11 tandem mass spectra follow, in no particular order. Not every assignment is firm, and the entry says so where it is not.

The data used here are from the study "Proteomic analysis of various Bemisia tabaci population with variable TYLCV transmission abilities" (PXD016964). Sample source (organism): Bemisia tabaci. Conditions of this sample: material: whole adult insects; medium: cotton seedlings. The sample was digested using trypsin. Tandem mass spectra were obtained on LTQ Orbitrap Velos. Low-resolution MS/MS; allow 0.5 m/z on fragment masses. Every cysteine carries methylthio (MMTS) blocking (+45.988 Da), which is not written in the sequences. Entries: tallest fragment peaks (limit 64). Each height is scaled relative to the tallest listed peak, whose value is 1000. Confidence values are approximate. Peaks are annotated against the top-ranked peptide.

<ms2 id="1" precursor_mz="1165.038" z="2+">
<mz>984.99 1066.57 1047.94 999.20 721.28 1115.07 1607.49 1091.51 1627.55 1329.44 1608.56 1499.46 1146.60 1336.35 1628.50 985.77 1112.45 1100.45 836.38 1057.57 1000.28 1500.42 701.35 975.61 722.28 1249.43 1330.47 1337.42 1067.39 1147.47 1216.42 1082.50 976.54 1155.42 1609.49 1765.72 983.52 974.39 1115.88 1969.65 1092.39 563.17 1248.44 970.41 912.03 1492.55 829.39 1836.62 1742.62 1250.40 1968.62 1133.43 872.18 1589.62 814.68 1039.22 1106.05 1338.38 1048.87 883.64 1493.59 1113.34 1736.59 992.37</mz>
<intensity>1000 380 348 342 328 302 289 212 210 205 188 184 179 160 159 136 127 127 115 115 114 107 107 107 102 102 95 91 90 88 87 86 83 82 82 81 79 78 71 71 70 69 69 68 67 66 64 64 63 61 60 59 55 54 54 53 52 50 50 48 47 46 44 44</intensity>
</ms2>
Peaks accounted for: 563.17 -> y(5) | 701.35 -> b(6) | 721.28 -> y(7) | 722.28 -> y(7) M+1 | 829.39 -> b(7) | 836.38 -> y(8) | 974.39 -> b(8)-H2O | 984.99 -> y(17)++ | 992.37 -> b(8) | 999.20 -> y(9) | 1000.28 -> y(9) M+1 | 1047.94 -> b(18)++ | 1057.57 -> y(18)-H2O++ | 1066.57 -> y(18)++ | 1091.51 -> b(19)++ | 1112.45 -> y(10) | 1113.34 -> y(10) M+1 | 1115.07 -> y(19)++ | 1155.42 -> prec-H2O++ | 1216.42 -> b(10) | 1249.43 -> y(11) | 1250.40 -> y(11) M+1 | 1329.44 -> b(11) | 1330.47 -> b(11) M+1 | 1336.35 -> y(12) | 1337.42 -> y(12) M+1 | 1492.55 -> b(12) | 1493.59 -> b(12) M+1 | 1499.46 -> y(13) | 1500.42 -> y(13) M+1 | 1589.62 -> b(13)-H2O | 1607.49 -> b(13) | 1608.56 -> b(13) M+1 | 1627.55 -> y(14) | 1628.50 -> y(14) M+1 | 1742.62 -> y(15) | 1765.72 -> b(15) | 1836.62 -> b(16) | 1968.62 -> y(17) | 1969.65 -> y(17) M+1
Suggested sequence: VPYPEDKYSHIYDSAAEESK via the M+1 peak - 0.99

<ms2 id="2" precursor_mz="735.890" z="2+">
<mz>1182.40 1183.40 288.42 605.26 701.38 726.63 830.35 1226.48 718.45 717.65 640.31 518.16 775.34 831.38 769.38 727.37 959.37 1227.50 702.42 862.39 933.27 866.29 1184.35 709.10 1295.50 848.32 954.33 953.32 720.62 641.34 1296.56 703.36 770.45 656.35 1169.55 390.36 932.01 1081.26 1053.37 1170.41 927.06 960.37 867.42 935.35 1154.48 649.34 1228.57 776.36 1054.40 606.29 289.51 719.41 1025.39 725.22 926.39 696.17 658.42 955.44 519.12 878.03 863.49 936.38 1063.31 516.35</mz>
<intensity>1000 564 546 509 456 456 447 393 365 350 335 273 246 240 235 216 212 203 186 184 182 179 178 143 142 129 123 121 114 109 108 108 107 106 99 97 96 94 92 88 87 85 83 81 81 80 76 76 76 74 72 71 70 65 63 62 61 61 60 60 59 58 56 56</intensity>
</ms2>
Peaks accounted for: 288.42 -> y(2) | 516.35 -> y(4) | 640.31 -> b(6) | 641.34 -> b(6) M+1 | 701.38 -> y(6) | 702.42 -> y(6) M+1 | 726.63 -> prec-H2O++ | 769.38 -> b(7) | 770.45 -> b(7) M+1 | 830.35 -> y(7) | 831.38 -> y(7) M+1 | 926.39 -> a(9) | 954.33 -> b(9) | 955.44 -> b(9) M+1 | 959.37 -> y(8) | 960.37 -> y(8) M+1 | 1025.39 -> a(10) | 1053.37 -> b(10) | 1154.48 -> a(11) | 1169.55 -> y(10) | 1170.41 -> y(10) M+1 | 1182.40 -> b(11) | 1183.40 -> b(11) M+1 | 1226.48 -> y(11) | 1227.50 -> y(11) M+1 | 1295.50 -> b(12) | 1296.56 -> b(12) M+1
Suggested sequence: SRGPIEEGQVEIR via the M+1 peak - 0.99

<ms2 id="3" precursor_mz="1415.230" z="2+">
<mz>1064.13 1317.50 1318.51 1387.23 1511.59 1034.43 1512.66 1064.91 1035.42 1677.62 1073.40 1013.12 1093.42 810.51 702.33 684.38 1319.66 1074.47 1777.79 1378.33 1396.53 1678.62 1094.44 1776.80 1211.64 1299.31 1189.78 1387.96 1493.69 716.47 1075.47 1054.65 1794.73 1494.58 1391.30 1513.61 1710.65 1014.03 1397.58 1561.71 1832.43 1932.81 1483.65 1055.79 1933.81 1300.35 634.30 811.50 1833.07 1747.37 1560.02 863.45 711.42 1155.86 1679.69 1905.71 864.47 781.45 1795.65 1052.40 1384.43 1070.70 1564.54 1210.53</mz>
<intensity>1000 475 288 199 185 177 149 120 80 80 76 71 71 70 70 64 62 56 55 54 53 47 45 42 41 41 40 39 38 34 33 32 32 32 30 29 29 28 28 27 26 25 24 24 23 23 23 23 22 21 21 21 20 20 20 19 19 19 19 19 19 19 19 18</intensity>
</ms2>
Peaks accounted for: 634.30 -> y(6) | 684.38 -> b(7)-H2O | 702.33 -> b(7) | 863.45 -> y(8)-NH3 | 1034.43 -> y(10) or b(11)-H2O | 1052.40 -> b(11) | 1064.13 -> y(21)++ | 1317.50 -> y(13) | 1318.51 -> y(13) M+1 | 1483.65 -> a(15) | 1493.69 -> b(15)-H2O | 1511.59 -> b(15) | 1512.66 -> b(15) M+1 | 1677.62 -> y(16) | 1678.62 -> y(16) M+1 | 1777.79 -> b(18)-NH3 | 1794.73 -> b(18) | 1795.65 -> b(18) M+1 | 1932.81 -> y(19) | 1933.81 -> y(19) M+1
Suggested sequence: IMTEAGVPPGVVNFVPADGPVFGDTITK via the M+1 peak - 0.90

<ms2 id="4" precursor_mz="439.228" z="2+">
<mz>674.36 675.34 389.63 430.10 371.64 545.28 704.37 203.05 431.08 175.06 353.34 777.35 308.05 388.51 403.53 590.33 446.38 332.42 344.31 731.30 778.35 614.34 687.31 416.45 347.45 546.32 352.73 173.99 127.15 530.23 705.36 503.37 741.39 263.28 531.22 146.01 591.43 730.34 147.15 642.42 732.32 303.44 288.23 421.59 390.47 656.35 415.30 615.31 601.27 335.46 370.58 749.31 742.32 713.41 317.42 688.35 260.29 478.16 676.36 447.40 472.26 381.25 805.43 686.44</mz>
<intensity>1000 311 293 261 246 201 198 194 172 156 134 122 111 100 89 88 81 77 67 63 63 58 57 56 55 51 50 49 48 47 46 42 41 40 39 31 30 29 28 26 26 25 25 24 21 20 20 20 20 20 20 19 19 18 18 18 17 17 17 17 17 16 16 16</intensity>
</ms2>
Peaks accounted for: 175.06 -> a(2) | 203.05 -> b(2) | 403.53 -> y(7)++ | 446.38 -> y(4) | 447.40 -> y(4) M+1 | 530.23 -> b(5) | 545.28 -> y(5) | 546.32 -> y(5) M+1 | 656.35 -> y(6)-H2O | 674.36 -> y(6) | 675.34 -> y(6) M+1 | 730.34 -> b(7)
Suggested sequence: AMEVVAEK via the M+1 peak - 0.99

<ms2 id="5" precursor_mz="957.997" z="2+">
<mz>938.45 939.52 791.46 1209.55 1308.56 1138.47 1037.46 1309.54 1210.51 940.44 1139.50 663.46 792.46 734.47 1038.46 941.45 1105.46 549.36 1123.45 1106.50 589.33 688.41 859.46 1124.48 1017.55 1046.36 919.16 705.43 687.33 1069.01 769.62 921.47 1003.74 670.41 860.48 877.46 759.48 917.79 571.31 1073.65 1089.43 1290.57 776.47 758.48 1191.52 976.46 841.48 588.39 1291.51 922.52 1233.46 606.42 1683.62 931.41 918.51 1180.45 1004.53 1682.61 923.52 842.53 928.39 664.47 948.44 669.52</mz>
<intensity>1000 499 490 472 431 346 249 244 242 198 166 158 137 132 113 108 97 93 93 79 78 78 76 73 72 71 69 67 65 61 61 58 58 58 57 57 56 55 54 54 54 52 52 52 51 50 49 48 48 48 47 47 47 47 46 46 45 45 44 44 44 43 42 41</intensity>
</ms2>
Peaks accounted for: 549.36 -> y(5) | 588.39 -> b(6)-H2O | 589.33 -> b(6)-NH3 | 606.42 -> b(6) | 663.46 -> y(6) | 664.47 -> y(6) M+1 | 687.33 -> b(7)-H2O | 688.41 -> b(7)-NH3 | 705.43 -> b(7) | 734.47 -> y(7) | 758.48 -> b(8)-H2O | 759.48 -> b(8)-NH3 | 776.47 -> b(8) | 791.46 -> y(8) | 792.46 -> y(8) M+1 | 859.46 -> b(9)-H2O | 877.46 -> b(9) | 921.47 -> y(9)-NH3 | 938.45 -> y(9) | 939.52 -> y(9) M+1 | 976.46 -> b(10) | 1037.46 -> y(10) | 1038.46 -> y(10) M+1 | 1105.46 -> b(11)-H2O | 1123.45 -> b(11) | 1124.48 -> b(11) M+1 | 1138.47 -> y(11) | 1139.50 -> y(11) M+1 | 1180.45 -> b(12) | 1191.52 -> y(12)-H2O | 1209.55 -> y(12) | 1210.51 -> y(12) M+1 | 1233.46 -> b(13)-H2O | 1290.57 -> y(13)-H2O | 1291.51 -> y(13)-H2O M+1 | 1308.56 -> y(13) | 1309.54 -> y(13) M+1 | 1682.61 -> b(17) | 1683.62 -> b(17) M+1
Suggested sequence: SSFNGIVATVFGANGFLGR via the M+1 peak - 0.99

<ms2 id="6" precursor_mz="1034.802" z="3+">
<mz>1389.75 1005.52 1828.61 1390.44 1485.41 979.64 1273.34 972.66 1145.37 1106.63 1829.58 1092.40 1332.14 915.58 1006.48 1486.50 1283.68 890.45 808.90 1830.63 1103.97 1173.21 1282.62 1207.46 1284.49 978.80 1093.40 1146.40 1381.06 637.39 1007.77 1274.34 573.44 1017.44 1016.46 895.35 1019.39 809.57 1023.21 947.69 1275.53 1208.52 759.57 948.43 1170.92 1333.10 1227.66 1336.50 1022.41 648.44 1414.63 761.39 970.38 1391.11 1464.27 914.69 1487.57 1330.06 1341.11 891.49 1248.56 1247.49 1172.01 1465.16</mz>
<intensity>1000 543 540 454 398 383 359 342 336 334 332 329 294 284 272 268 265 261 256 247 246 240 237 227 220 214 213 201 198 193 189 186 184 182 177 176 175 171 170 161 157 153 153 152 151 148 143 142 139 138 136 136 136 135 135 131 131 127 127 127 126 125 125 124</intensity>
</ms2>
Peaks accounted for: 573.44 -> b(9)++ | 637.39 -> b(10)++ | 648.44 -> y(5) | 759.57 -> b(12)++ | 761.39 -> y(6) | 808.90 -> b(13)++ | 890.45 -> y(7) | 891.49 -> y(7) M+1 | 895.35 -> b(7) | 914.69 -> y(15)++ | 947.69 -> b(15)++ | 972.66 -> y(24)+++ | 978.80 -> y(16)++ | 1005.52 -> y(8) or b(16)++ | 1092.40 -> y(9) | 1093.40 -> y(9) M+1 | 1103.97 -> y(18)++ | 1106.63 -> b(18)++ | 1145.37 -> b(9) | 1146.40 -> b(9) M+1 | 1170.92 -> b(19)++ | 1207.46 -> y(10) | 1208.52 -> y(10) M+1 | 1227.66 -> b(20)++ | 1247.49 -> y(20)++ | 1273.34 -> b(10) | 1274.34 -> b(10) M+1 | 1282.62 -> y(21)++ | 1332.14 -> y(22)++ or b(22)-H2O++ | 1336.50 -> y(11) | 1341.11 -> b(22)++ | 1389.75 -> y(23)++ | 1414.63 -> b(23)++ | 1464.27 -> b(24)++ | 1485.41 -> y(12) | 1486.50 -> y(12) M+1 | 1828.61 -> y(15) | 1829.58 -> y(15) M+1
Suggested sequence: WHDVACHHLKPFVCEDSDELLNFVR via the M+1 peak - 0.99

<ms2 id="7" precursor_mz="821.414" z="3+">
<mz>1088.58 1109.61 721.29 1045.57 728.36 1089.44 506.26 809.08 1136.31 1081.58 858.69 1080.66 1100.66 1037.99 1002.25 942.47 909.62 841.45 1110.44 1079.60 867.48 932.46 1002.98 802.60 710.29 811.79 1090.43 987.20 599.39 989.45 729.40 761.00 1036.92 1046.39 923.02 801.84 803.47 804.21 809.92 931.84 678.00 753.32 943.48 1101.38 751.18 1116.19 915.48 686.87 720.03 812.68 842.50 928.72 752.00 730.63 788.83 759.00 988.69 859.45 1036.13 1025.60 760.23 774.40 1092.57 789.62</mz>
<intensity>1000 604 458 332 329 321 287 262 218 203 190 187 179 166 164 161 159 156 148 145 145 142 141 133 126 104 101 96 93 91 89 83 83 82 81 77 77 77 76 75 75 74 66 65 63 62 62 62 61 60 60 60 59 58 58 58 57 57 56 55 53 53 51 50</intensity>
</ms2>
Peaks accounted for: 599.39 -> y(5) | 728.36 -> y(6) | 729.40 -> y(6) M+1 | 774.40 -> a(8) | 841.45 -> y(7) | 842.50 -> y(7) M+1 | 867.48 -> b(16)++ | 909.62 -> y(16)++ | 923.02 -> b(17)-H2O++ | 931.84 -> b(17)++ | 942.47 -> y(8) | 943.48 -> y(8) M+1 | 989.45 -> b(18)++ | 1002.98 -> y(18)++ | 1037.99 -> y(19)++ | 1045.57 -> b(19)++ | 1088.58 -> y(20)++ | 1100.66 -> b(20)-H2O++ | 1109.61 -> b(20)++
Suggested sequence: WVTAGETGPDKTEFTLENLQPK via the M+1 peak - 0.99

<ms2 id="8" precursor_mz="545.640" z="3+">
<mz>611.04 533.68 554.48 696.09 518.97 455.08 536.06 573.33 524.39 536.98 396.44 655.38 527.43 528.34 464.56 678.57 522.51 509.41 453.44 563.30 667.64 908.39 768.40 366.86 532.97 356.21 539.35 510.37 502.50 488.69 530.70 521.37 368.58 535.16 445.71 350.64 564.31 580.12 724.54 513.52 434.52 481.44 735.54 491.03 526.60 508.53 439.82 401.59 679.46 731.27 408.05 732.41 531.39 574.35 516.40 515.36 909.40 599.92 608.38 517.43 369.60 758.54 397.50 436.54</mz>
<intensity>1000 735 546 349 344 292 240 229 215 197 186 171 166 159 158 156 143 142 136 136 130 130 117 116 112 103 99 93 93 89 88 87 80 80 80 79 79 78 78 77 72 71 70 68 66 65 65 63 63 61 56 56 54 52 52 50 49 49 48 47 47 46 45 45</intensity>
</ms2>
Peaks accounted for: 455.08 -> y(8)++ | 464.56 -> y(13)+++ | 502.50 -> y(14)+++ | 516.40 -> y(4) | 518.97 -> y(9)++ | 522.51 -> b(10)-H2O++ | 527.43 -> b(5) | 531.39 -> b(10)++ | 539.35 -> prec-H2O+++ | 554.48 -> y(10)++ | 573.33 -> y(5) | 574.35 -> y(5) M+1 | 611.04 -> y(11)++ | 667.64 -> y(12)++ | 696.09 -> y(13)++ | 908.39 -> y(8) | 909.40 -> y(8) M+1
Suggested sequence: ENGLLAKPTHGDIIR via the M+1 peak - 0.98

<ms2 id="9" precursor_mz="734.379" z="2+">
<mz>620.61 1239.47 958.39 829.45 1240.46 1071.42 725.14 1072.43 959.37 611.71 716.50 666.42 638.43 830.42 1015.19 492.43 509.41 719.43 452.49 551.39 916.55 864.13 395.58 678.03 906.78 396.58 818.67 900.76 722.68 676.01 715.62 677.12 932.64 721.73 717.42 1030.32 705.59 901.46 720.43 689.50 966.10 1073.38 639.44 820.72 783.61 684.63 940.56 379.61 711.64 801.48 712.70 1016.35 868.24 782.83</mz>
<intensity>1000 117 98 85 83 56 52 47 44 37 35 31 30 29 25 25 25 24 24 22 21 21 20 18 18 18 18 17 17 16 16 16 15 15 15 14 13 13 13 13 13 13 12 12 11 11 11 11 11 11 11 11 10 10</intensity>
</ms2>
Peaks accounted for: 452.49 -> y(4) | 492.43 -> b(5)-NH3 | 509.41 -> b(5) | 551.39 -> y(5) | 620.61 -> y(11)++ | 638.43 -> b(6) | 639.44 -> b(6) M+1 | 666.42 -> y(6) | 725.14 -> prec-H2O++ | 829.45 -> y(7) | 830.42 -> y(7) M+1 | 916.55 -> b(8) | 958.39 -> y(8) | 959.37 -> y(8) M+1 | 1071.42 -> y(9) | 1239.47 -> y(11) | 1240.46 -> y(11) M+1
Suggested sequence: LNPALEYDVGTFK via the M+1 peak - 0.99

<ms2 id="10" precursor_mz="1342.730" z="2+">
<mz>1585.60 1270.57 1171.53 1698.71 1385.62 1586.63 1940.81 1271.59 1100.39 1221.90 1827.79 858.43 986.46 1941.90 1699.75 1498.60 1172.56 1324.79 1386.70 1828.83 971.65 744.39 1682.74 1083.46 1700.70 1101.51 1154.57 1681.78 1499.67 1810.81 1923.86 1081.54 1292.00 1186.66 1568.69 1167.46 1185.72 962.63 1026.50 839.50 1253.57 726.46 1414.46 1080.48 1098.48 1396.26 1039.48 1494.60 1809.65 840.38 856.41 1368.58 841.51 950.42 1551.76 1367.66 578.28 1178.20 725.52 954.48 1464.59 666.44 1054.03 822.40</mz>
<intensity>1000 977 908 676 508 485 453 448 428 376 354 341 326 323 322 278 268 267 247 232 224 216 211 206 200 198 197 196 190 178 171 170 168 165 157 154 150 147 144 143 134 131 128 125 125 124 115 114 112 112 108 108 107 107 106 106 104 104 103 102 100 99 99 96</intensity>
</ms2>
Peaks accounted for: 726.46 -> b(7)-NH3 or y(6)-H2O | 744.39 -> y(6) | 839.50 -> b(8)-NH3 | 856.41 -> b(8) | 858.43 -> y(7) | 971.65 -> y(17)++ | 986.46 -> y(8) | 1080.48 -> b(10)-H2O | 1081.54 -> b(10)-NH3 | 1083.46 -> y(9)-H2O | 1098.48 -> b(10) | 1154.57 -> y(10)-H2O | 1167.46 -> b(11)-H2O | 1185.72 -> b(11) | 1186.66 -> y(21)++ | 1221.90 -> y(22)++ | 1253.57 -> y(11)-H2O | 1368.58 -> y(12)-H2O | 1494.60 -> b(14)-H2O | 1568.69 -> y(14)-H2O | 1681.78 -> b(16)-NH3 or y(15)-H2O | 1698.71 -> b(16) | 1810.81 -> y(16)-H2O | 1923.86 -> b(18)-NH3 or y(17)-H2O | 1940.81 -> b(18) | 1941.90 -> y(17)
Suggested sequence: LQATITDLELSLDVAN[Deamidated]KNNLELQK - 0.55; else LQATITDLELSLDVANKNNLELQK via the M+1 peak - 0.35

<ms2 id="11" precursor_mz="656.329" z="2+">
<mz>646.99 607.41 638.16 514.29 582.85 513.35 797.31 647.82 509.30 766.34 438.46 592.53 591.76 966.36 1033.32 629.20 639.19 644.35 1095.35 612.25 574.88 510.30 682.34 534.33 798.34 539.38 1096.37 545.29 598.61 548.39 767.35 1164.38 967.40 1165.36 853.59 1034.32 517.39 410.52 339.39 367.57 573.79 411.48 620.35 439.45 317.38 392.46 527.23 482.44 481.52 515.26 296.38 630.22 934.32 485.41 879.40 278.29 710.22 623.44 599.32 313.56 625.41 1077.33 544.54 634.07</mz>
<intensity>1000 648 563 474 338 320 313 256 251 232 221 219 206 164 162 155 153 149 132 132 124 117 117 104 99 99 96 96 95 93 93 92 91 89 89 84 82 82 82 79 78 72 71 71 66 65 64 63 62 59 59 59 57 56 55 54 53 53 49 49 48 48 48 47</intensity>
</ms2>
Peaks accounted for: 278.29 -> y(2) | 514.29 -> y(4) | 515.26 -> y(4) M+1 | 527.23 -> b(5)-H2O | 545.29 -> b(5) | 548.39 -> y(9)++ | 582.85 -> b(10)++ | 612.25 -> y(10)++ or y(5)-NH3 | 629.20 -> y(5) | 630.22 -> y(5) M+1 | 646.99 -> prec-H2O++ | 682.34 -> b(6) | 766.34 -> y(6) | 767.35 -> y(6) M+1 | 797.31 -> b(7) | 798.34 -> b(7) M+1 | 879.40 -> y(7) | 934.32 -> b(8) | 966.36 -> y(8) | 967.40 -> y(8) M+1 | 1033.32 -> b(9) | 1034.32 -> b(9) M+1 | 1077.33 -> y(9)-H2O | 1095.35 -> y(9) | 1096.37 -> y(9) M+1 | 1164.38 -> b(10)
Suggested sequence: SKESIHDHVMK via the M+1 peak - 0.99